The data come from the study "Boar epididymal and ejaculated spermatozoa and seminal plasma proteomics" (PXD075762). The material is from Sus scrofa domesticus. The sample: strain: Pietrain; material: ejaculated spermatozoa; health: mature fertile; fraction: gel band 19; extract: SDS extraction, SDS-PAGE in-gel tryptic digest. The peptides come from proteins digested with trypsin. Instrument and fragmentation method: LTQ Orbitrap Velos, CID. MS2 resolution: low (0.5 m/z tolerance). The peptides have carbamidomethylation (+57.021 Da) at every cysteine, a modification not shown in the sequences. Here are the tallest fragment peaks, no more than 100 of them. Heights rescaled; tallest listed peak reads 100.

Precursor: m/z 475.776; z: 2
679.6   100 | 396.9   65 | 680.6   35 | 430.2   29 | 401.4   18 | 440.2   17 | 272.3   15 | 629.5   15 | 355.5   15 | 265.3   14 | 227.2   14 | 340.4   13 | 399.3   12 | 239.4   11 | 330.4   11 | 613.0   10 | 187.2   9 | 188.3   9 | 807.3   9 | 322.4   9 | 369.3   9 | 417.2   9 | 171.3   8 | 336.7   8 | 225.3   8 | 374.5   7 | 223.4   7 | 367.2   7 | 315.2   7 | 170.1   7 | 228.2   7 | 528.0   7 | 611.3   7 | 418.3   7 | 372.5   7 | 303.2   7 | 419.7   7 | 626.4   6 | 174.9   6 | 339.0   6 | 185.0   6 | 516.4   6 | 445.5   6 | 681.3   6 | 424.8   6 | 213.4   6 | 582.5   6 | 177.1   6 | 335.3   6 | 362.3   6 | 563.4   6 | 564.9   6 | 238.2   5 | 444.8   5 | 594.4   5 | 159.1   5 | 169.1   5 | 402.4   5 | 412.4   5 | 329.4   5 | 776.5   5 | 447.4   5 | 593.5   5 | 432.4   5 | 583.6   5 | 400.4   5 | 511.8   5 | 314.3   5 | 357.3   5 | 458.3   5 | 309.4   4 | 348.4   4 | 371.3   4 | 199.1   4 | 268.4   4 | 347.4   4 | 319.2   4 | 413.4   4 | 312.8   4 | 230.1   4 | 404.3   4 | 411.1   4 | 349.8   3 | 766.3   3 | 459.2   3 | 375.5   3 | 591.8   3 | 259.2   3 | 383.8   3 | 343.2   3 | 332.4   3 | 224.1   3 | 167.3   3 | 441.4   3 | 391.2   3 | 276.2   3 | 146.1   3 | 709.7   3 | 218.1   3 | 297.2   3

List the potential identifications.
PSGLRAPPR
Match confidence: 90%
Could also be: none in contention

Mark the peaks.
b7 (679.6); b7 iso1 (680.6); y4 (440.2); y2 (272.3); y6^2 or b4 (355.5); b7^2 (340.4); y3 (369.3); b6 (582.5); b8 (776.5); b2-18 (167.3); y4 iso1 (441.4)

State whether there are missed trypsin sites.
Uncut after R5; total 1.

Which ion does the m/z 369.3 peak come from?
m/z 369.3 is y3: the last 3 residues (PPR), charge 1+.

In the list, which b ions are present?
b6, b7 and b8.